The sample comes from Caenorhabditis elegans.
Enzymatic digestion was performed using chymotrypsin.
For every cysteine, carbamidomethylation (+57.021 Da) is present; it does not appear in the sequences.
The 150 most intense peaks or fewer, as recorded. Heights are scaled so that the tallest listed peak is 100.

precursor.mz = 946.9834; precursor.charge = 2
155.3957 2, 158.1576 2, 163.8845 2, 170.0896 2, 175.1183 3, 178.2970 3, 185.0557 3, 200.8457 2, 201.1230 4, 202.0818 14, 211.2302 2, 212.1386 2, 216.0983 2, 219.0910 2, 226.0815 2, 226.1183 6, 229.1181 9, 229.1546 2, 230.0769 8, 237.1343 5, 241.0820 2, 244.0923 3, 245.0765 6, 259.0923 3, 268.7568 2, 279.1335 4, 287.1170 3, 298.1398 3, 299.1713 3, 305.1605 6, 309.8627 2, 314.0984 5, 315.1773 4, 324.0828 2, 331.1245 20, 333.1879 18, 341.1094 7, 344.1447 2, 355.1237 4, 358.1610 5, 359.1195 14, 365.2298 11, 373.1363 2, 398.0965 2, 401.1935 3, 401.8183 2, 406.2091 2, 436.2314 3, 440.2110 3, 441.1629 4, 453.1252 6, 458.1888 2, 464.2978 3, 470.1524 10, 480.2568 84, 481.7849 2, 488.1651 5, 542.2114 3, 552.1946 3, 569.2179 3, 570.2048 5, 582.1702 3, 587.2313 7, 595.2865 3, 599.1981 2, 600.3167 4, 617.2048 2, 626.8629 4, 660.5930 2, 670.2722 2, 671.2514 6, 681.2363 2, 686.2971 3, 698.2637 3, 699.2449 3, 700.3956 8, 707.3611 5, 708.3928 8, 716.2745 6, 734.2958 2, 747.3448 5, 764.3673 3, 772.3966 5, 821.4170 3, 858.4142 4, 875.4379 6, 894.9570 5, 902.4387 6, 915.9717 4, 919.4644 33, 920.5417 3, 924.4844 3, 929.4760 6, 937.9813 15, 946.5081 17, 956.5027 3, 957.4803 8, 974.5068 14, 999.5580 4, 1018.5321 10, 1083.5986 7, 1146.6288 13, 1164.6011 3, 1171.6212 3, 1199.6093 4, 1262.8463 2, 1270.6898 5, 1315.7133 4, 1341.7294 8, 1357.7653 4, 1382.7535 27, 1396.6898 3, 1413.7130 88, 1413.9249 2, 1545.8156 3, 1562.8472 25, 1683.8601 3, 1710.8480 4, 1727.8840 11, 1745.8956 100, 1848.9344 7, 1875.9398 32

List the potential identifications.
SNEYPRKVPQVDGTRF
Assignment confidence: confident
Alternatives: none

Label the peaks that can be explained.
| m/z | ion |
|---|---|
| 185.0557 | b2-NH3 |
| 202.0818 | b2 |
| 216.0983 | internal-NE-CO |
| 226.0815 | internal-NE-H2O |
| 226.1183 | internal-PQ |
| 244.0923 | internal-NE |
| 305.1605 | y2-NH3 |
| 314.0984 | b3-NH3 |
| 315.1773 | internal-GTR |
| 331.1245 | b3 |
| 406.2091 | y3-NH3 |
| 440.2110 | internal-PQVD |
| 480.2568 | y4 |
| 595.2865 | y5 |
| 600.3167 | b10^2 |
| 700.3956 | y12^2 |
| 707.3611 | b12^2 |
| 747.3448 | b6 |
| 858.4142 | b7-NH3 |
| 875.4379 | b7 |
| 894.9570 | y15-NH3^2 |
| 902.4387 | y8-NH3 |
| 919.4644 | y8 |
| 937.9813 | precursor-H2O^2 |
| 946.5081 | a8 |
| 956.5027 | b8-H2O |
| 957.4803 | b8-NH3 |
| 974.5068 | b8 |
| 1018.5321 | y9 |
| 1146.6288 | y10 |
| 1171.6212 | a10 |
| 1199.6093 | b10 |
| 1382.7535 | y12-NH3 |
| 1396.6898 | b12-NH3 |
| 1413.7130 | b12 |
| 1545.8156 | y13-NH3 |
| 1562.8472 | y13 |
| 1710.8480 | b15-NH3 |
| 1727.8840 | b15 |

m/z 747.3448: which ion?
That peak, m/z 747.3448, is b6: the first 6 residues (SNEYPR), charge 1+.

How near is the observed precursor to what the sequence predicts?
The calculated m/z is 946.9843, so the error is -1.0 ppm.

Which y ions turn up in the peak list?
y4, y5, y8, y9, y10, y12 and y13.

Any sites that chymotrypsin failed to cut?
No missed cleavages.